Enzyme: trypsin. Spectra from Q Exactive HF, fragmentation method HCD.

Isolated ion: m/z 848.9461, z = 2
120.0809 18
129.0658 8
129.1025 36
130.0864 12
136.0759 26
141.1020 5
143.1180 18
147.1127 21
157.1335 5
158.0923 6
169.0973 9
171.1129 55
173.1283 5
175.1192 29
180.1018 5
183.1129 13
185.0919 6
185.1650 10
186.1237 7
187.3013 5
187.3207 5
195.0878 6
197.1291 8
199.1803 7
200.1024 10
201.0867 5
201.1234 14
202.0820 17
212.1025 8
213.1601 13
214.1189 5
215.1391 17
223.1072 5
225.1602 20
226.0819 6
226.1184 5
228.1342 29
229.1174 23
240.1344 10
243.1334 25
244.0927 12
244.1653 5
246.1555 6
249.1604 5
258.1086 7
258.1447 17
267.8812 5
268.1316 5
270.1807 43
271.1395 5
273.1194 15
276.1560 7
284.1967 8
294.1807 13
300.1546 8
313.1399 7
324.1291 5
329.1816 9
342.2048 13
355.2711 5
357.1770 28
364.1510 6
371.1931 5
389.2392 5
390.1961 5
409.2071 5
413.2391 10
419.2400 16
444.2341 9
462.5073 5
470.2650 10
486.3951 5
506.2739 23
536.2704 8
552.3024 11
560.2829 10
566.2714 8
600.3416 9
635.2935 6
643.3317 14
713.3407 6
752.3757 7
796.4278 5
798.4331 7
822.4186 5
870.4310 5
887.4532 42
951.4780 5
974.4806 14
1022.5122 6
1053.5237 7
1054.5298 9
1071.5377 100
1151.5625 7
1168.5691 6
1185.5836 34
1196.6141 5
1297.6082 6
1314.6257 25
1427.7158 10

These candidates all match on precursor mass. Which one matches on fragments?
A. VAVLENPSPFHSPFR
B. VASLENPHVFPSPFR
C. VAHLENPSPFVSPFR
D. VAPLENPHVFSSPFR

Select A (VAVLENPSPFHSPFR).

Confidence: 99%
Peak assignments:
imm(F) 120.0809
a2 143.1180
y1-NH3 158.0923
b2 171.1129
y1 175.1192
b3 270.1807
int. AVL 284.1967
int. VLE 342.2048
int. LEN 357.1770
int. AVLE 413.2391
y3 419.2400
y7^2+ 444.2341
y4 506.2739
y9^2+ 536.2704
int. PSPFH 566.2714
y5 643.3317
int. PFHSPF 713.3407
y7-NH3 870.4310
y7 887.4532
y8 974.4806
y9-H2O 1053.5237
y9-H2O isotope 1054.5298
y9 1071.5377
y10 1185.5836
y11-NH3 1297.6082
y11 1314.6257
y12 1427.7158